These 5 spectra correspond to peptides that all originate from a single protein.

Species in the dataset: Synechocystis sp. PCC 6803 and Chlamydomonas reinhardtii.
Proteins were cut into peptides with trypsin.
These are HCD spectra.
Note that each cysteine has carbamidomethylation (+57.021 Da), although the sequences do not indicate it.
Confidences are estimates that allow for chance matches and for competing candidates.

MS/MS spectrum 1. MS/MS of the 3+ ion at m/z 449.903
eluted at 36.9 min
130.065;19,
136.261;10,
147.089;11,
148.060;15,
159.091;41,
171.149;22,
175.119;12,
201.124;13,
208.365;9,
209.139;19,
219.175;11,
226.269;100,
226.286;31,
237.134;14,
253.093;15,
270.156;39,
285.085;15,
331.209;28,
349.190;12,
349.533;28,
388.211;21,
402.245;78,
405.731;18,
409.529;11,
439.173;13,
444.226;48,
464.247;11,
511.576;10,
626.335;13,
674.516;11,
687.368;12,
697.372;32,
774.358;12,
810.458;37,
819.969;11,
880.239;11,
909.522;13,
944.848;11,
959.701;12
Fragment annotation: y(1) 175.119, y(3) 331.209, y(4) 402.245, y(5)^2+ 270.156, y(6) 626.335, y(7) 697.372, y(7)^2+ 349.190, y(8) 810.458, y(8)^2+ 405.731, y(9) 909.522, y(10)^3+ 349.533, b(3) 439.173, p-17^3+ 444.226, internal HV-28 209.139, internal HV 237.134, internal DH 253.093, W immonium 159.091
Leading candidate: WDHVLASHAVGR (confident)

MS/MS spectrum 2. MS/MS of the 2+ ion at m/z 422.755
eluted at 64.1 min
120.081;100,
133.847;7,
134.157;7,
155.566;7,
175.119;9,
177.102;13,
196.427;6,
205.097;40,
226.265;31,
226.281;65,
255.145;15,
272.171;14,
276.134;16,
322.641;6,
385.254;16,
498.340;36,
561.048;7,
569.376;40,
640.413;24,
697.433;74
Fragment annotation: y(1) 175.119, y(2) 272.171, y(3) 385.254, y(4) 498.340, y(5) 569.376, y(6) 640.413, y(7) 697.433, b(2) 205.097, b(3) 276.134, y(2)-17 255.145, a(2) 177.102, F immonium 120.081
Leading candidate: FGAALLPR (confident)

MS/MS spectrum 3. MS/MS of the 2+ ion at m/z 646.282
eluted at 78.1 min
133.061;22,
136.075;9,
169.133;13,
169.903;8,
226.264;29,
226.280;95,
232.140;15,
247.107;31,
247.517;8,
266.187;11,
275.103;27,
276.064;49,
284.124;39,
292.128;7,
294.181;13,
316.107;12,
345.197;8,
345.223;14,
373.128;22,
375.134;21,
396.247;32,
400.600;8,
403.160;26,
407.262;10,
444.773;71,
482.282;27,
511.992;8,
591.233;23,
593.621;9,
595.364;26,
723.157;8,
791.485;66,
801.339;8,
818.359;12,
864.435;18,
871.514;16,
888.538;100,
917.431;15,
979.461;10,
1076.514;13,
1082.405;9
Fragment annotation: y(2) 316.107, y(3) 373.128, y(5) 591.233, y(7) 818.359, y(8) 917.431, b(2) 276.064, b(3) 375.134, y(7)-17 801.339
Leading candidate: DCVVQVAFGHC (confident)

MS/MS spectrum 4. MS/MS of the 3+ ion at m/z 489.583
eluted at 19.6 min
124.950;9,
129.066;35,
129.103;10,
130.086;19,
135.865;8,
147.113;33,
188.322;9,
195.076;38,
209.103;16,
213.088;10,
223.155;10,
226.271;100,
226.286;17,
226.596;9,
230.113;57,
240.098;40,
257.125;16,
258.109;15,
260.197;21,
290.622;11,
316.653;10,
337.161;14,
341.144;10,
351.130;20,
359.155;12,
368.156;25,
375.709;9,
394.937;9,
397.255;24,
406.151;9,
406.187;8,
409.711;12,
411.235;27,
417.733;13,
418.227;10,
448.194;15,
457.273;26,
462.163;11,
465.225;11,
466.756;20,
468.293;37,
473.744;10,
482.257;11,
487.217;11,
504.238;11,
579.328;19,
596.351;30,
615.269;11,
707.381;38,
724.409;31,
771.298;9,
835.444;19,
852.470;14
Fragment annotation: y(1) 147.113, y(2) 260.197, y(3) 397.255, y(4) 468.293, y(5) 596.351, y(6) 724.409, y(7) 852.470, b(2) 230.113, b(3) 359.155, b(4) 487.217, b(5) 615.269, y(1)-18 129.103, y(1)-17 130.086, y(5)-17 579.328, y(6)-17 707.381, y(7)-17 835.444, y(7)-17^2+ 418.227, y(8)-17^2+ 482.257, b(2)-17 213.088, b(3)-18 341.144, internal AH 209.103, internal QE-18 240.098, internal QQ 257.125, internal QE 258.109, internal QAH 337.161
Leading candidate: TQEQQQQQAHIK (confident)

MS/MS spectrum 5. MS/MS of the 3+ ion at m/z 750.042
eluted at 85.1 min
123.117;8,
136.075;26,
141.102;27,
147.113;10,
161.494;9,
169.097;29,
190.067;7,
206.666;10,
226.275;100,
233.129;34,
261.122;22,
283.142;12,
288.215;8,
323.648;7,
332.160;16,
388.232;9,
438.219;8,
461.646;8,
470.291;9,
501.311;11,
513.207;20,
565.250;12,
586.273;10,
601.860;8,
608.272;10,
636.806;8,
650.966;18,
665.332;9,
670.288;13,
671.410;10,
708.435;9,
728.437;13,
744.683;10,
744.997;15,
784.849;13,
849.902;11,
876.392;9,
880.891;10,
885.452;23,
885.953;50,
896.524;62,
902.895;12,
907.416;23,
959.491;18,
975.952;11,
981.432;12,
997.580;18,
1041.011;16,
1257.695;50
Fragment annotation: y(4) 388.232, y(5) 501.311, y(7) 671.410, y(8) 728.437, y(10) 896.524, y(11) 997.580, y(13) 1257.695, y(17)^2+ 885.452, b(2) 169.097, b(3) 332.160, a(2) 141.102, internal PYDH 513.207, Y immonium 136.075, y(17)^2+ 13C 885.953
Leading candidate: APYFPYDHPYTPAGAVLAAAR (confident)

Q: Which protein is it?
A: POPLD domain-containing protein (CHLRE_04g214690v5, A0A2K3DTS7, Chlamydomonas reinhardtii).

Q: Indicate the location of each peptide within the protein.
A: FGAALLPR (38-45), WDHVLASHAVGR (225-236), APYFPYDHPYTPAGAVLAAAR (857-877), TQEQQQQQAHIK (1231-1242), DCVVQVAFGHC (1375-1385).

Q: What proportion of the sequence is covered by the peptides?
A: 64 of 1385 residues; coverage 5%.